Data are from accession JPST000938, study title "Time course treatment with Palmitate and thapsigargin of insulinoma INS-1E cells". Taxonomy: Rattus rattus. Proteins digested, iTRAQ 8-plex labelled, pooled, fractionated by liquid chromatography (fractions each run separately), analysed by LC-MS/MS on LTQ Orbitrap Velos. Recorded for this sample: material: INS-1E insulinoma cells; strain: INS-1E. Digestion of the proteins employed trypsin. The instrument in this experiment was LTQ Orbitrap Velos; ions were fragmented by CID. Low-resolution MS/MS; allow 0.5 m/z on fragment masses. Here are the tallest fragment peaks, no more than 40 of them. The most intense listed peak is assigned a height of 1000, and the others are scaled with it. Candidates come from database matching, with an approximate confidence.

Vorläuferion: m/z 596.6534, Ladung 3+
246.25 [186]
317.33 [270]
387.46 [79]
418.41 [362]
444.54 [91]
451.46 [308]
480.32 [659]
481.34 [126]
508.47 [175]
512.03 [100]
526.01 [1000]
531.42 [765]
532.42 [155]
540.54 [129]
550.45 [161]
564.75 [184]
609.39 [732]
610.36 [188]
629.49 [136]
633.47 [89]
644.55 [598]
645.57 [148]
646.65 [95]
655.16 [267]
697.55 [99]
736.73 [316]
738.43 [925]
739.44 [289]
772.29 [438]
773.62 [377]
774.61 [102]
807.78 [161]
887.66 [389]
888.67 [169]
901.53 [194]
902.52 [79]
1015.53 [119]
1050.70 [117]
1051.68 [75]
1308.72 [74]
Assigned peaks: 246.25 [y2]; 317.33 [y3]; 387.46 [b4++]; 418.41 [b1]; 444.54 [b5++]; 451.46 [y7++]; 480.32 [y4]; 481.34 [y4 isotope]; 508.47 [y8++]; 526.01 [b6++]; 531.42 [b2]; 532.42 [b2 isotope]; 609.39 [y5]; 610.36 [y5 isotope]; 629.49 [y10++]; 644.55 [b3]; 645.57 [b3 isotope]; 655.16 [b8++]; 736.73 [b9++]; 738.43 [y6]; 739.44 [y6 isotope]; 772.29 [b10++]; 773.62 [b4]; 774.61 [b4 isotope]; 807.78 [b11++]; 887.66 [b5]; 888.67 [b5 isotope]; 901.53 [y7]; 902.52 [y7 isotope]; 1015.53 [y8]; 1050.70 [b6]; 1051.68 [b6 isotope]; 1308.72 [b8]
Ranked matches:
* (itraq8)-LLLENYEEYAAR	0.99
Mods: an iTRAQ 8-plex tag on the N-terminus
Molecular formula: C74[13C]7H126N19[15N]O25
Calculated monoisotopic mass: 1786.9408 Da
Observed mass: 1786.938 Da